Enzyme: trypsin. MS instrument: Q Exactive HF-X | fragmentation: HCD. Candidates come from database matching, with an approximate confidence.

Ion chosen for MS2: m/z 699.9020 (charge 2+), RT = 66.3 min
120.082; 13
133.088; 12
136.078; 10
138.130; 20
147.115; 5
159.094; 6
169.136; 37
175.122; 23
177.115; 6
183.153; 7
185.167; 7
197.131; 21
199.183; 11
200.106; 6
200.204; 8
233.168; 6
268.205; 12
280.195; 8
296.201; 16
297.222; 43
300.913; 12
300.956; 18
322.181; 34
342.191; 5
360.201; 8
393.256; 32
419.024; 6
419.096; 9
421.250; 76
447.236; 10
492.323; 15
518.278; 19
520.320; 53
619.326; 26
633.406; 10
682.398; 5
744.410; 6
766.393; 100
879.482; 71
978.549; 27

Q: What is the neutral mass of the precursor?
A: Subtract 1.00728 from the m/z and multiply the result by 2: 1397.789 Da.

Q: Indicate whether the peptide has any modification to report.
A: Yes, it carries cyclisation to pyroglutamate on the N-terminus.

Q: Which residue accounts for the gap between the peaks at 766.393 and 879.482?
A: It works out to 113.089, which fits leucine or isoleucine (L/I) (residue mass 113.084).

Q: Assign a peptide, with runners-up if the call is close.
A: {"[-17.0265]-QLPVVIFTASGGAR": "99%"}

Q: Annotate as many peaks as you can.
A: 175.122 [y1]; 360.201 [y4]; 447.236 [y5]; 518.278 [y6]; 619.326 [y7]; 766.393 [y8]; 879.482 [y9]; 978.549 [y10]; 322.181 [b3]; 421.250 [b4]; 520.320 [b5]; 633.406 [b6]; 342.191 [y4-H2O]; 197.131 [a2]; 393.256 [a4]; 492.323 [a5]; 296.201 [int PVV]; 120.082 [immonium F]